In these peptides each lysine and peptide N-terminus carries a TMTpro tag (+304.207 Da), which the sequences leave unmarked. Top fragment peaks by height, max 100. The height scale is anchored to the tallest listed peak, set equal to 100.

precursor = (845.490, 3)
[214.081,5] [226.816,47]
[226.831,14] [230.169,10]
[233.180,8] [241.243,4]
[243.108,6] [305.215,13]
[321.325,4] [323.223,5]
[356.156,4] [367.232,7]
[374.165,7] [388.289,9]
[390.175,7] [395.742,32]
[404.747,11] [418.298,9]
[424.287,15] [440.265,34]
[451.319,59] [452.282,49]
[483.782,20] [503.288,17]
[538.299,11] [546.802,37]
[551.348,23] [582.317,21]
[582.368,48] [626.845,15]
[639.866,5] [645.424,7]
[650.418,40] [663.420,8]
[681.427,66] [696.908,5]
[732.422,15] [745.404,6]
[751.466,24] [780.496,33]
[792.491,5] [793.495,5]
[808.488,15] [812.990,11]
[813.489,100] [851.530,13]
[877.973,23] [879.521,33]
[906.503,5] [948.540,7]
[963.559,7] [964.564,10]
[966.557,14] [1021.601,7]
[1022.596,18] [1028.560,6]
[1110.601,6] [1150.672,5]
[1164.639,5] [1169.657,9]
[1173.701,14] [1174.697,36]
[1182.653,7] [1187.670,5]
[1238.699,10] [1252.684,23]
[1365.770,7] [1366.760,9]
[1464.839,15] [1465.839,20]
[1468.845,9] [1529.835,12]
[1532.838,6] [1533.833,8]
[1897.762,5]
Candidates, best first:
- FVVTGASGSAALFGNAVVMK (0.90)
Modifications: only the fixed ones
Chemical formula: C103[13C]14H190N24[15N]4O31S
From protein: Hemolysin-type calcium binding protein / bacteriocin (frpC, Q6ML14)
Location: 129-148
Assigned peaks: [(451.319, "y1"), (681.427, "y3"), (780.496, "y4"), (851.530, "y5"), (1022.596, "y7"), (1169.657, "y8"), (452.282, "b1"), (551.348, "b2"), (650.418, "b3"), (751.466, "b4"), (808.488, "b5"), (879.521, "b6"), (966.557, "b7"), (1110.601, "b9"), (1252.684, "b11"), (1365.770, "b12"), (663.420, "y3-H2O"), (503.288, "y7-NH3^2"), (948.540, "b7-H2O"), (424.287, "a1"), (243.108, "GNA internal"), (390.175, "FGNA internal"), (305.215, "tag ion")]

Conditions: The peptides result from digestion with trypsin. Recorded on Orbitrap Fusion Lumos.